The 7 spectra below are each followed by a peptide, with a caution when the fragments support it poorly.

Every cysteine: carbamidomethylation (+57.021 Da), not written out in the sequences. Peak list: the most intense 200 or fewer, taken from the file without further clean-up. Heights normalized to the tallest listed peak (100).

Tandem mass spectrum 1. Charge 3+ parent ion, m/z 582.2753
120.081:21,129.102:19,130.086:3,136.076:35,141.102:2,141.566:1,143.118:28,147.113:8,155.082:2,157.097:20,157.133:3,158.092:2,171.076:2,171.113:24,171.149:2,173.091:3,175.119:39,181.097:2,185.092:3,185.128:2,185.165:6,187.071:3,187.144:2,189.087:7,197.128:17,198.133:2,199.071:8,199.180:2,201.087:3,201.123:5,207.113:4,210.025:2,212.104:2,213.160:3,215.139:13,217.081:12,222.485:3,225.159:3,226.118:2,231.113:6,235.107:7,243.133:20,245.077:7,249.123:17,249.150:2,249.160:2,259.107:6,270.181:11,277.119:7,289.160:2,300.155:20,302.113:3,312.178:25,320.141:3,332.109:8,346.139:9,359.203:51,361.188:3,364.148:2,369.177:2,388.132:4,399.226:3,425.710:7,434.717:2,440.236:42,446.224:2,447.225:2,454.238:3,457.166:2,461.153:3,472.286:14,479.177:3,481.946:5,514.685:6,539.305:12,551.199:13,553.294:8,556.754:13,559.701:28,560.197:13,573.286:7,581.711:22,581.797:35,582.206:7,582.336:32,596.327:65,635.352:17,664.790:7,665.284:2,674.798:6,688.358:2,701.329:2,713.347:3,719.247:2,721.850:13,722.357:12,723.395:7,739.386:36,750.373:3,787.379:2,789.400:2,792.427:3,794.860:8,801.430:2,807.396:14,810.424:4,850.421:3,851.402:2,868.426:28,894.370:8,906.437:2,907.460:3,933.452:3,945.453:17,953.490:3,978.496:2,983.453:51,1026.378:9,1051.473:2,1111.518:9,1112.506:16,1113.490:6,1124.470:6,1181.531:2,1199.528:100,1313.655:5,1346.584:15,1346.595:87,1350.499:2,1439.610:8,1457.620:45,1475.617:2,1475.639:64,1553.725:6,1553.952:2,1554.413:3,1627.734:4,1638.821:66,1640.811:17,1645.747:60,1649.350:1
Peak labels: 175.119 is y1 +R, 312.178 is y2 +H, 440.236 is y3 +Q, 539.305 is y4 +V, 596.327 is y5 +G, 739.386 is y6 +E(me), 868.426 is y7 +E, 434.717 is y7^2, 983.453 is y8 +D, 1112.506 is y9 +E, 556.754 is y9^2, 1199.528 is y10 +S, 1346.595 is y11 +F, 1475.639 is y12 +E, 794.860 is y13^2 +I, 1645.747 is y14 +G, 157.097 is b2 +VG, 270.181 is b3 +I, 399.226 is b4 +E, 158.092 is y1-NH3, 361.188 is y6-H2O^2, 850.421 is y7-H2O, 851.402 is y7-NH3, 425.710 is y7-H2O^2, 1457.620 is y12-H2O, 1627.734 is y14-H2O, 129.102 is a2, 143.118 is int(GI-CO), 171.113 is int(GI), 173.091 is int(E(me)G-CO), 189.087 is int(SE-CO), 199.071 is int(SE-H2O), 201.087 is int(E(me)G), 207.113 is int(FS-CO), 215.139 is int(IE-CO), 217.081 is int(SE), 235.107 is int(FS), 243.133 is int(IE), 245.077 is int(ED), 249.123 is int(EF-CO), 259.107 is int(EF-H2O), 277.119 is int(EF), 300.155 is int(GIE), 332.109 is int(SED), 346.139 is int(EFS-H2O), 364.148 is int(EFS), 388.132 is int(DEE(me)), 447.225 is int(GIEF), 461.153 is int(SEDE), 479.177 is int(FSED), 120.081 is F immonium
Possible sequences:
1) VGIEFSEDEE(me)GVQHR: 0.90
Formula: C74H113N21O28 | Mass error: -1.3 ppm | Precursor neutral mass: 1743.804 Da

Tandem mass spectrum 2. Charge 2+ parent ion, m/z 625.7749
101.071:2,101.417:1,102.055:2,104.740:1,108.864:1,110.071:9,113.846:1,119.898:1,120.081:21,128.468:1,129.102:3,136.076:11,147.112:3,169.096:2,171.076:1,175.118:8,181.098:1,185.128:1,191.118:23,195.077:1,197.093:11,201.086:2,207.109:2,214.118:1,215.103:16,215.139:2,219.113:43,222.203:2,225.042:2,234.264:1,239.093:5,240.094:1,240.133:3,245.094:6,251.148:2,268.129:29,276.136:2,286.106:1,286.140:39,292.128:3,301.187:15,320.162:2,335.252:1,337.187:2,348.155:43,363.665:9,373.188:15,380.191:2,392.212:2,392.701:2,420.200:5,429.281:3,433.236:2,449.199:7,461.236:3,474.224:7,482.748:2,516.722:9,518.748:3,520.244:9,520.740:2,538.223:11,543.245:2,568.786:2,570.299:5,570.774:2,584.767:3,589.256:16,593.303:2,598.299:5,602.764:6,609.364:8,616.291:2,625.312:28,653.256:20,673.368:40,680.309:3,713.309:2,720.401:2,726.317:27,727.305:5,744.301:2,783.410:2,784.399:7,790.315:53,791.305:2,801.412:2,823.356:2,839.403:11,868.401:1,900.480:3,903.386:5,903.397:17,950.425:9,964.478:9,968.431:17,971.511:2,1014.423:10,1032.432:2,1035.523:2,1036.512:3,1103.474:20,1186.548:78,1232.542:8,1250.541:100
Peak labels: 175.118 is y1 +R, 538.223 is y4 +TS(fo)M(ox), 653.256 is y5 +D, 790.315 is y6 +H, 903.397 is y7 +L, 1032.432 is y8 +E, 516.722 is y8^2, 1103.474 is y9 +A, 219.113 is b2 +FA, 348.155 is b3 +E, 461.236 is b4 +L, 598.299 is b5 +H, 713.309 is b6 +D, 589.256 is y5-CH4SO, 726.317 is y6-CH4SO, 839.403 is y7-CH4SO, 1014.423 is y8-H2O, 543.245 is y9-H2O^2, 191.118 is a2, 320.162 is a3, 570.299 is a5, 1250.541 is precursor, 380.191 is int(ELH), 102.055 is E immonium, 110.071 is H immonium, 120.081 is F immonium
Possible sequences:
1) FAELHDTS(fo)M(ox)R: 0.55
2) FAELHDT(fo)SM(ox)R: 0.35
Precursor neutral mass: 1249.535 Da

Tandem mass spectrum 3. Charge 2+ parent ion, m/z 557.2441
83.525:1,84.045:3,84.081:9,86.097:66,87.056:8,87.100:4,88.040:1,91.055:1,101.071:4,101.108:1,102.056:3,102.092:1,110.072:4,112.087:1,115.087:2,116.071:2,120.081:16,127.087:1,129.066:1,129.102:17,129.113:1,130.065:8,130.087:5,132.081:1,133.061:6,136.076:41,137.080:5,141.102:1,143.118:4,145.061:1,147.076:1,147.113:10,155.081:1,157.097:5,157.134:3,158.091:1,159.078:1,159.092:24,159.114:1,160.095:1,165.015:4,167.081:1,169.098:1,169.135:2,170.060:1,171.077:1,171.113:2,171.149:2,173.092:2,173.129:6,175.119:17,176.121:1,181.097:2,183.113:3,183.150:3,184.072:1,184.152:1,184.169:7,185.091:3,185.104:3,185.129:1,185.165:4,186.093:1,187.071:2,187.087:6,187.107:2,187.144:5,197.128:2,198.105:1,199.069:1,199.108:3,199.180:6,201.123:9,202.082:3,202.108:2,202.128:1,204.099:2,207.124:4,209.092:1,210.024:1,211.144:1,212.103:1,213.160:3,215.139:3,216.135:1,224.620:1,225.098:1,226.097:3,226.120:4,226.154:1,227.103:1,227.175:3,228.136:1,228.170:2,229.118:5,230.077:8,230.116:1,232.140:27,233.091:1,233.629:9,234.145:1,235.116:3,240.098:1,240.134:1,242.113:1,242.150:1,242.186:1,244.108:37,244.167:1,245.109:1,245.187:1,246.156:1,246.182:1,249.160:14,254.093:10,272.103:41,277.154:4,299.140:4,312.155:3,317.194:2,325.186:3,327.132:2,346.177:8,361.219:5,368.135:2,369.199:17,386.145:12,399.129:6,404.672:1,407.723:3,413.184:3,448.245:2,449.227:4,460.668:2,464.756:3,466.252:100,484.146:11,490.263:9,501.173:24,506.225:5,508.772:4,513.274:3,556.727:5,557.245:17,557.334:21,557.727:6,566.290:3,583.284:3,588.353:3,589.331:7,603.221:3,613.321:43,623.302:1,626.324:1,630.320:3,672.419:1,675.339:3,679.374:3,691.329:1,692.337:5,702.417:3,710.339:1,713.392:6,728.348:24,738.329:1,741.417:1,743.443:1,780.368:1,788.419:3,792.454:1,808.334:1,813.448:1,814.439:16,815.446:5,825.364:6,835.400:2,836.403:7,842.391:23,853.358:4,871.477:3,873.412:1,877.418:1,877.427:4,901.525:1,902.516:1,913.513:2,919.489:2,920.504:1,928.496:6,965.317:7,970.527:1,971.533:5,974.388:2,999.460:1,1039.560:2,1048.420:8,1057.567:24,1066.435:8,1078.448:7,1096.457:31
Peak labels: 175.119 is y1 +R, 232.140 is y2 +G, 369.199 is y3 +H, 466.252 is y4 +P, 233.629 is y4^2, 613.321 is y5 +F, 728.348 is y6 +D, 842.391 is y7 +N, 272.103 is b2 +(fo)-GW, 386.145 is b3 +N, 501.173 is b4 +D, 158.091 is y1-NH3, 448.245 is y4-H2O, 449.227 is y4-NH3, 710.339 is y6-H2O, 825.364 is y7-NH3, 413.184 is y7-NH3^2, 506.225 is y8-NH3^2, 254.093 is b2-H2O, 368.135 is b3-H2O, 484.146 is b4-NH3, 244.108 is a2, 557.245 is precursor^2, 202.082 is int(ND-CO), 230.077 is int(ND), 87.056 is N immonium, 88.040 is D immonium, 110.072 is H immonium, 112.087 is R-NH3 immonium, 120.081 is F immonium, 129.113 is R immonium, 159.092 is W immonium, 160.095 is W immonium iso1, 176.121 is y1 iso1, 245.109 is a2 iso1
Possible sequences:
1) (fo)-GWNDFPHGR: 0.75
Precursor neutral mass: 1112.474 Da

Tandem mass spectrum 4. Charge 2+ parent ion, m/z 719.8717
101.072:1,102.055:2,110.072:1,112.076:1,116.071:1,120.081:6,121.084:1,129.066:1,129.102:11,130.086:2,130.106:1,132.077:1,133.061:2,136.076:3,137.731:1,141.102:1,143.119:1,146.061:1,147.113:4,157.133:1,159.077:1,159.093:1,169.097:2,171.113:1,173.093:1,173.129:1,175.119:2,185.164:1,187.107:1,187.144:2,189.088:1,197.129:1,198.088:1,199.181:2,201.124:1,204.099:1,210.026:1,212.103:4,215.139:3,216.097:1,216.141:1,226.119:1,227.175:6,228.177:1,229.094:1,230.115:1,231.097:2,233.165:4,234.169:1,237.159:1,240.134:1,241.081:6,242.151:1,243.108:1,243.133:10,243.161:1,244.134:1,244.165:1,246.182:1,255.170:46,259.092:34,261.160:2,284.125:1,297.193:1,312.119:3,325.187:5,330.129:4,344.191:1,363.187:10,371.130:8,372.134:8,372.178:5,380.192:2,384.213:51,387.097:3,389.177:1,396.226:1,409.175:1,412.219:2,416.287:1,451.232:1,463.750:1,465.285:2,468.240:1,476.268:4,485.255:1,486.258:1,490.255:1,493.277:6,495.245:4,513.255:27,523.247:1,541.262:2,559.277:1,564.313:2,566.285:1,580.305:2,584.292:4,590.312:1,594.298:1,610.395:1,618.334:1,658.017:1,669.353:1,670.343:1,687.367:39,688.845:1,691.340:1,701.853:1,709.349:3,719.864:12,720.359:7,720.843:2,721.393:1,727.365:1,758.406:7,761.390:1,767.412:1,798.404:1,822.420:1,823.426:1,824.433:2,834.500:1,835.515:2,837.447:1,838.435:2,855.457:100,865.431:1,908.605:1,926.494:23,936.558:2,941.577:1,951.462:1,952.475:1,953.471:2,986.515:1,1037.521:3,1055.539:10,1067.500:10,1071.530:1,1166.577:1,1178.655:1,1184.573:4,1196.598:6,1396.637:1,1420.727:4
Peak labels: 147.113 is y1 +K, 363.187 is y3 +SE, 476.268 is y4 +I, 590.312 is y5 +N, 687.367 is y6 +P, 344.191 is y6^2, 758.406 is y7 +A, 855.457 is y8 +P, 926.494 is y9 +A, 463.750 is y9^2, 1055.539 is y10 +E, 1184.573 is y11 +E, 255.170 is b2 +(fo)-II, 384.213 is b3 +E, 513.255 is b4 +E, 584.292 is b5 +A, 129.102 is y1-H2O, 130.086 is y1-NH3, 669.353 is y6-H2O, 670.343 is y6-NH3, 837.447 is y8-H2O, 838.435 is y8-NH3, 1037.521 is y10-H2O, 1166.577 is y11-H2O, 237.159 is b2-H2O, 495.245 is b4-H2O, 566.285 is b5-H2O, 227.175 is a2, 141.102 is int(AP-CO), 169.097 is int(AP), 173.129 is int(IS-CO), 201.124 is int(IS), 212.103 is int(PN), 215.139 is int(IE-CO), 231.097 is int(EE-CO), 240.134 is int(APA), 241.081 is int(EE-H2O), 243.133 is int(IE), 259.092 is int(EE), 312.119 is int(EEA-H2O), 325.187 is int(PNI), 330.129 is int(EEA), 372.178 is int(IEE), 380.192 is int(PAPN), 396.226 is int(APNI), 412.219 is int(PNIS), 493.277 is int(PAPNI), 541.262 is int(PNISE), 580.305 is int(PAPNIS), 102.055 is E immonium, 130.106 is y1-H2O iso1, 216.141 is int(IE-CO) iso1, 228.177 is a2 iso1
Possible sequences:
1) (fo)-IIEEAPAPNISEK: 0.90
Formula: C63H103N15O23 | Mass error: -4.4 ppm | Precursor neutral mass: 1437.729 Da

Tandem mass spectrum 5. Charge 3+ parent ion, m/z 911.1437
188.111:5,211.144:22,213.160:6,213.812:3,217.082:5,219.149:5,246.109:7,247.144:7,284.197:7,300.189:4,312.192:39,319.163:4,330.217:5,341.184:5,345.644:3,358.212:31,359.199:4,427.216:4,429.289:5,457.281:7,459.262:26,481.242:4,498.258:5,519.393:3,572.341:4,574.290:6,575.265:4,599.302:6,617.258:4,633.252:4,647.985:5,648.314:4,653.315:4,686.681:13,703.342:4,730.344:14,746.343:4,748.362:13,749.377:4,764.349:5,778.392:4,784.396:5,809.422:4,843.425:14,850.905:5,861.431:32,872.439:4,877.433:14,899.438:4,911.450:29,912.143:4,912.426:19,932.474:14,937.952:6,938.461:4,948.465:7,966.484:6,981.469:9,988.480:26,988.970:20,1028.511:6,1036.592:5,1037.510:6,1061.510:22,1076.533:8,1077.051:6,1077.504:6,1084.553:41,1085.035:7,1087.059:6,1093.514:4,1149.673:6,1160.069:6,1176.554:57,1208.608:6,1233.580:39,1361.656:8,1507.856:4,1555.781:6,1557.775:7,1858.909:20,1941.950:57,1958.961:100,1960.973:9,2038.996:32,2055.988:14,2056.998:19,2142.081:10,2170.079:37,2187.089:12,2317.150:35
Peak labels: 300.189 is y3 +IAP, 246.109 is b3 +SGT, 359.199 is b4 +I, 764.349 is b7 +M(diox)EL, 877.433 is b8 +L, 948.465 is b9 +A, 1077.504 is b10 +E, 937.952 is b18^2, 988.480 is b19^2 +T, 341.184 is b4-H2O, 633.252 is b6-H2O, 746.343 is b7-H2O, 1555.781 is b15-H2O, 778.392 is b15-H2O^2, 1958.961 is b19-NH3, 2055.988 is b20-NH3, 1028.511 is b20-NH3^2, 1084.553 is b21-H2O^2, 1085.035 is b21-NH3^2, 284.197 is int(VIA), 312.192 is int(TPL), 358.212 is int(PLF), 427.216 is int(DTPL), 457.281 is int(PLFV), 459.262 is int(TPLF), 498.258 is int(PVSVD), 599.302 is int(PVSVDT), 938.461 is b18^2 iso1, 2056.998 is b20-NH3 iso1
Possible sequences:
1) SGTIM(diox)ELLAEDGKPVSVDTPLFVIAP: 0.40
Precursor neutral mass: 2730.409 Da

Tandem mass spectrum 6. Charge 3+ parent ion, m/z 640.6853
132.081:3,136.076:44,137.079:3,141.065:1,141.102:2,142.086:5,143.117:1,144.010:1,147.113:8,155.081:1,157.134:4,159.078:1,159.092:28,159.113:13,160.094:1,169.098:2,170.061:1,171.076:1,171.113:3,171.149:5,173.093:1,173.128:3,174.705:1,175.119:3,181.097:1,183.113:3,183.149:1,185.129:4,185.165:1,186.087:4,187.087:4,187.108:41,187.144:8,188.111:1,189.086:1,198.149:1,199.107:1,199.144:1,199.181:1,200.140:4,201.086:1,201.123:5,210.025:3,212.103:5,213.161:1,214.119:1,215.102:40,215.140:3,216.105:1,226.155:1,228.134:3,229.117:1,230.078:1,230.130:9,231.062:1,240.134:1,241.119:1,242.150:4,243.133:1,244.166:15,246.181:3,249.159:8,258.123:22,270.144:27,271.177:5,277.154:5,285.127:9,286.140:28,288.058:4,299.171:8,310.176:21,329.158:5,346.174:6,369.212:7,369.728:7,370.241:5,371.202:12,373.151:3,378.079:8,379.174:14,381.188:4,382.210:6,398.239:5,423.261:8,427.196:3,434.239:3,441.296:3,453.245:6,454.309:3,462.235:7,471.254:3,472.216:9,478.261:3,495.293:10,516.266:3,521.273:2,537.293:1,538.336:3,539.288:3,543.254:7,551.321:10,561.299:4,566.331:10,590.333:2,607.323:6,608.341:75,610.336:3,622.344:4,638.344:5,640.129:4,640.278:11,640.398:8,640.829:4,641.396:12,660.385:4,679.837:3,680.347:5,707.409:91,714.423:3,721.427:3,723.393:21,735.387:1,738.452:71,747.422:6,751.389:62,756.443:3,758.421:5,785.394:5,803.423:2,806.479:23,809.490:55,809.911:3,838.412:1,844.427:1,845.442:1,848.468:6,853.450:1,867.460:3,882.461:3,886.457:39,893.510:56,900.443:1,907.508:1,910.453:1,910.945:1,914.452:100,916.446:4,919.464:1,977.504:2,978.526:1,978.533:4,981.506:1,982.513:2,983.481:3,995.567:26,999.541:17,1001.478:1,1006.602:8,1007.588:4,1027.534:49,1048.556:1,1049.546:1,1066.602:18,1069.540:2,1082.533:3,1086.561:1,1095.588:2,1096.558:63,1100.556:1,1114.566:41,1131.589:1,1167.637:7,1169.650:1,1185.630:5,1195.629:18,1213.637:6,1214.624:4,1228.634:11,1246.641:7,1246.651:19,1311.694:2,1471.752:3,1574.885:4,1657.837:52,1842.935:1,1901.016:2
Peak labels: 147.113 is y1 +K, 310.176 is y2 +Y, 423.261 is y3 +L, 551.321 is y5 +GA, 608.341 is y6 +G, 707.409 is y7 +V, 806.479 is y8 +V, 893.510 is y9 +S, 1006.602 is y10 +L, 1169.650 is y11 +Y, 215.102 is b2 +AE(me), 371.202 is b3 +R, 751.389 is b6 +PPW, 914.452 is b7 +Y, 1027.534 is b8 +L, 1114.566 is b9 +S, 1213.637 is b10 +V, 607.323 is b10^2, 1096.558 is b9-H2O, 1195.629 is b10-H2O, 187.108 is a2, 723.393 is a6, 886.457 is a7, 999.541 is a8, 157.134 is int(AL-CO), 171.149 is int(VV-CO), 173.128 is int(LS-CO), 183.113 is int(LS-H2O), 185.129 is int(AL), 186.087 is int(GGA), 199.144 is int(VV), 201.123 is int(LS), 214.119 is int(VGG), 242.150 is int(GAL), 249.159 is int(YL-CO), 277.154 is int(YL), 299.171 is int(GGAL), 537.293 is int(RPPW), 136.076 is Y immonium, 159.092 is W immonium, 137.079 is Y immonium iso1, 160.094 is W immonium iso1, 188.111 is a2 iso1, 216.105 is b2 iso1
Possible sequences:
1) AE(me)RPPWYLSVVGGALYK: 0.85
Formula: C92H138N22O23 | Mass error: +1.8 ppm | Precursor neutral mass: 1919.034 Da

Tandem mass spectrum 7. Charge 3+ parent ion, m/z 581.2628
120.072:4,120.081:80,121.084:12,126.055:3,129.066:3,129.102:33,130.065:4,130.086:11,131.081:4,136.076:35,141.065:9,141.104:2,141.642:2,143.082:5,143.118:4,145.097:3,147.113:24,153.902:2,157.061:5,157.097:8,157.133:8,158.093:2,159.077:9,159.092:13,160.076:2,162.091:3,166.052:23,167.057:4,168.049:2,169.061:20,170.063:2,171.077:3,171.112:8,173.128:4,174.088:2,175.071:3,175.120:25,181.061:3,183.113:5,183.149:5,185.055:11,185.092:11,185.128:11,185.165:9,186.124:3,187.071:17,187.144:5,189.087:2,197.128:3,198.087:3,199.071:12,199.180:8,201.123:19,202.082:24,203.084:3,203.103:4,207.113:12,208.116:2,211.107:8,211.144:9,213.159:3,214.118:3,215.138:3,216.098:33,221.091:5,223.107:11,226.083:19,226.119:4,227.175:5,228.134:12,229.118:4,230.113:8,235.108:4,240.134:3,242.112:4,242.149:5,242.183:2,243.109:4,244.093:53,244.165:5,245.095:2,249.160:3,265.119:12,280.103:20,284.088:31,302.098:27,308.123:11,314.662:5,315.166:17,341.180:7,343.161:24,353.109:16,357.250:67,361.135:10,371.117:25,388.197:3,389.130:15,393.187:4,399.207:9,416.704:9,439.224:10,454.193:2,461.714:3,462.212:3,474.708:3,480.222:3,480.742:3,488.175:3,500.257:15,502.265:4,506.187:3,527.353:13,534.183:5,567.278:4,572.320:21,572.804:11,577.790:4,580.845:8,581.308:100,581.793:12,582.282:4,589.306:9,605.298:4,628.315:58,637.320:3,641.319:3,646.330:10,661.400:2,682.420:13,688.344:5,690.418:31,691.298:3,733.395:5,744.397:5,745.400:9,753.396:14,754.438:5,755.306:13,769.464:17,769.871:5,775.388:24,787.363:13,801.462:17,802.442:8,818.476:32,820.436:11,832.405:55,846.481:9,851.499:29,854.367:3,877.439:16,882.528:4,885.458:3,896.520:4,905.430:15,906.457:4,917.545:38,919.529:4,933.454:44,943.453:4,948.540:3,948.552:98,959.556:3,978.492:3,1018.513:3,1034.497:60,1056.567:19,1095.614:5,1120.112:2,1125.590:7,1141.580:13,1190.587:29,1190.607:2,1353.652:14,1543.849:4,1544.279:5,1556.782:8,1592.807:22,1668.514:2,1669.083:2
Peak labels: 175.120 is y1 +R, 399.207 is y3 +SH, 500.257 is y4 +T, 628.315 is y6 +GA, 314.662 is y6^2, 775.388 is y7 +F, 388.197 is y7^2, 832.405 is y8 +G, 416.704 is y8^2, 933.454 is y9 +T, 1034.497 is y10 +T, 1190.587 is y12 +GV, 1353.652 is y13 +Y, 187.071 is b2 +(fo)-GT, 302.098 is b3 +D, 389.130 is b4 +S, 158.093 is y1-NH3, 169.061 is b2-H2O, 284.088 is b3-H2O, 371.117 is b4-H2O, 534.183 is b5-H2O, 159.077 is a2, 361.135 is a4, 230.113 is int(GAT), 308.123 is int(SYG), 120.081 is F immonium, 136.076 is Y immonium, 121.084 is F immonium iso1, 170.063 is b2-H2O iso1
Possible sequences:
1) (fo)-GTDSYGVTTGFGATSHR: 0.75
2) GT(fo)DSYGVTTGFGATSHR: 0.10
Precursor neutral mass: 1740.767 Da

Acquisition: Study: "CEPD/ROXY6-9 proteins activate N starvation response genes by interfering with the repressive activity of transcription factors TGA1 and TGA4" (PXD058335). The sample was obtained from Arabidopsis thaliana. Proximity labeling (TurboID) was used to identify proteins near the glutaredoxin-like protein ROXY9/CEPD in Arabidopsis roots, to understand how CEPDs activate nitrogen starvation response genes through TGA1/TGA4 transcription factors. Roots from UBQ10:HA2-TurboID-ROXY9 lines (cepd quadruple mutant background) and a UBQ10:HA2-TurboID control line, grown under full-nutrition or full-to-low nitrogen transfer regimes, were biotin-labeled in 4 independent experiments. The peptides result from digestion with trypsin. Measured on Q Exactive HF. Fragment m/z values are singly charged equivalents where a charge could be assigned, and as recorded otherwise.